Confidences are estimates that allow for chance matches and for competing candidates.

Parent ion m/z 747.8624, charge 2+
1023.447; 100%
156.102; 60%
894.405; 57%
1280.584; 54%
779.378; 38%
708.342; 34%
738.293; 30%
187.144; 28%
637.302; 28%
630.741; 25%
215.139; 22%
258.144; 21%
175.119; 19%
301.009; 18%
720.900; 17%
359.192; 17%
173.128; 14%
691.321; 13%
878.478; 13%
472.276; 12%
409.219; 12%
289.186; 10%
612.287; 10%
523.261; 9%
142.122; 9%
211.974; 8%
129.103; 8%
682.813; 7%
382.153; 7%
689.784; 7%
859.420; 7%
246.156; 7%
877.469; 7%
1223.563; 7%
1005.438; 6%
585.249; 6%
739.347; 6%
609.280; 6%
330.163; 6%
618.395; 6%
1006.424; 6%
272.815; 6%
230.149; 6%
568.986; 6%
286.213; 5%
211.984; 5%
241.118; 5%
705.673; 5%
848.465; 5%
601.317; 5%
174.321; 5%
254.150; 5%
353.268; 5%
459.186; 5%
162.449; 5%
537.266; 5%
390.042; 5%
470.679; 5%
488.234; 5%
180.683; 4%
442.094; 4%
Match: ITGK[Lactyl]EDAANNYAR
Assignment confidence: 80%
Not ruled out: LTGK[Lactyl]EDAANNYAR (prob. 10%)
The I/L forms fit the peaks equally well.
Peak annotations, assuming the first: 1023.447 y9, 894.405 y8, 1280.584 y11, 779.378 y7, 708.342 y6, 187.144 a2, 637.302 y5, 215.139 b2, 258.144 internal-GK[Lactyl], 175.119 y1, 359.192 internal-TGK[Lactyl], 691.321 y12^2+, 472.276 b4, 409.219 y3, 612.287 y10^2+, 523.261 y4, 682.813 y12-17^2+, 246.156 y2, 1223.563 y10, 1005.438 y9-18, 739.347 prec-17^2+, 330.163 internal-K[Lactyl]E, 1006.424 y9-17, 230.149 internal-GK[Lactyl]-28, 601.317 b5, 254.150 b3-18, 488.234 internal-TGK[Lactyl]E

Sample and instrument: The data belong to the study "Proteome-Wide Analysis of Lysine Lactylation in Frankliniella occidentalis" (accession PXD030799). The sample was prepared from Frankliniella sp. BIOUG14947-G11. Conditions of this sample: material: whole insect; extract: anti-lactyllysine immunoaffinity enrichment. Cleaved with trypsin. Instrument used: Q Exactive HF. Fragmentation used: HCD.